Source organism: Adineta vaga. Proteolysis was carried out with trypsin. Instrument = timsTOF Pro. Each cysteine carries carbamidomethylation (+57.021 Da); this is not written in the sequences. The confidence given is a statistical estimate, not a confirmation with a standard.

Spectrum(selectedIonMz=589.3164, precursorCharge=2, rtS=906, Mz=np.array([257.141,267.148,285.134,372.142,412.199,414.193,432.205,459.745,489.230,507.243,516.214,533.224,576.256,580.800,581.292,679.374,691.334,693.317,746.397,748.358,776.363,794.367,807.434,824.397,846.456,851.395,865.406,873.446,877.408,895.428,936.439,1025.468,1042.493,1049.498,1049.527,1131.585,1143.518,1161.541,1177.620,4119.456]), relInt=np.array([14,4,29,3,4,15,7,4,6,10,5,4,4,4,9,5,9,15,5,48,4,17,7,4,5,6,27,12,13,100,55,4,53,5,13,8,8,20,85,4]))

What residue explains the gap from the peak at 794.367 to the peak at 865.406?
Difference 71.039, in line with alanine (A) (residue mass 71.037).

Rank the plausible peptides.
KIAATWSDTGK
Match confidence: very high, 99%

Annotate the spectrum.
489.230	y5-H2O
507.243	y5
580.800	precursor-NH3^2+
693.317	y6
776.363	y7-H2O
794.367	y7
865.406	y8
873.446	b8
936.439	y9
1049.527	y10
1177.620	precursor
Probably co-isolated: HFFGTTENAR (2+), giving b2 285.134, b3 432.205, y6 691.334, y7 748.358, y8 895.428, y9 1042.493